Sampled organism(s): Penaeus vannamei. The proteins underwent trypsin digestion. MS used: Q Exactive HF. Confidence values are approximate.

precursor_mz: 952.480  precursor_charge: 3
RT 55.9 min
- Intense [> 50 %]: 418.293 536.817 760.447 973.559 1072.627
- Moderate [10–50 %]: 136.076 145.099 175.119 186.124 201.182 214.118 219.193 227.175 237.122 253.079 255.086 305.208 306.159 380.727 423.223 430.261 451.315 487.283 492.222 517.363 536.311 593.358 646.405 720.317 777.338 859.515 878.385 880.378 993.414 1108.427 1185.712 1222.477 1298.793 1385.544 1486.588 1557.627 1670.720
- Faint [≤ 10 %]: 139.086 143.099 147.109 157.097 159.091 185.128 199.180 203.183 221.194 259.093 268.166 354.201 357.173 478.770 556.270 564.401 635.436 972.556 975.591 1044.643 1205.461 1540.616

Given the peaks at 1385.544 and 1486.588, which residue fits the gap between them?
A difference of 101.044 is observed; it matches threonine (T), residue mass 101.048.

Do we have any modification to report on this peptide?
Yes, it carries an iTRAQ 8-plex tag on the N-terminus.

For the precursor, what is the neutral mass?
2854.418 Da [(m/z − 1.00728) × 3].

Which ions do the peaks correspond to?
175.12: y(1), 306.16: y(2), 492.22: y(4), 720.32: y(6), 777.34: y(7), 878.39: y(8), 993.41: y(9), 1108.43: y(10), 1222.48: y(11), 1385.54: y(12), 1486.59: y(13), 1557.63: y(14), 1670.72: y(15), 418.29: b(1), 517.36: b(2), 646.41: b(3), 760.45: b(4), 859.52: b(5), 973.56: b(6), 1072.63: b(7), 1185.71: b(8), 1298.79: b(9), 1205.46: y(11)-NH3, 185.13: internal IA, 186.12: internal NV-CO, 199.18: internal II-CO, 214.12: internal NV, 227.18: internal II, 136.08: Imm-Y

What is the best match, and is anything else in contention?
[iTRAQ8plex]-IVENVNVIIATYNDDTGPMGEMR (confidence 0.99)

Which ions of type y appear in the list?
y1, y2, y4, y6, y7, y8, y9, y10, y11, y12, y13, y14 and y15.